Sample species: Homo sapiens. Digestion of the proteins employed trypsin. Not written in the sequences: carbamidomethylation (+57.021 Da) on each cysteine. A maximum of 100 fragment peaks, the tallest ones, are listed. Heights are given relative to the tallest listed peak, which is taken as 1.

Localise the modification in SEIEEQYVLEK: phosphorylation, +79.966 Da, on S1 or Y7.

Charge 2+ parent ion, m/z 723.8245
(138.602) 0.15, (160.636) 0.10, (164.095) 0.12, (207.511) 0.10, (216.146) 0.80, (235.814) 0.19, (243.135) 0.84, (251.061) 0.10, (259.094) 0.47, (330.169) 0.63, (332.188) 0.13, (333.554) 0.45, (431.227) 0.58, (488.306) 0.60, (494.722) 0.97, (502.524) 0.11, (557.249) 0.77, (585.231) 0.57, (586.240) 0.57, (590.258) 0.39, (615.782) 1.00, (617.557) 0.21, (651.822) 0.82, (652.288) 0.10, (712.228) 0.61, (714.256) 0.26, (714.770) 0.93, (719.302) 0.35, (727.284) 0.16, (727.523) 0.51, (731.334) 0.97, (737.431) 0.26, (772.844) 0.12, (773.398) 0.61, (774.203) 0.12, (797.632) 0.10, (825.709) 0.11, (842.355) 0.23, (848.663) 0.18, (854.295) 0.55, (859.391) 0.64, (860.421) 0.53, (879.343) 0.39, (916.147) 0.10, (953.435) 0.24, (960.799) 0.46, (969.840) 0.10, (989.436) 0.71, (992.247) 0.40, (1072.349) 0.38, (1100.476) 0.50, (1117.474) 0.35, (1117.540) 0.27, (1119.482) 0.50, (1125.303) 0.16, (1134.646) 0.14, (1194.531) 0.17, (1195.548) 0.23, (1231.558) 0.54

What is seen for y7²⁺ at 494.722, y9²⁺ at 615.782 and y5 at 731.334 fits Y7 and does not fit S1. The peptide is SEIEEQY[+79.9663]VLEK; the site is Y7.

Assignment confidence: confident
What each peak is: 488.306 = y4 | 731.334 = y5 | 859.391 = y6 | 494.722 = y7²⁺ | 1117.474 = y8 | 615.782 = y9²⁺ | 585.231 = int Y[+79.9663]VLE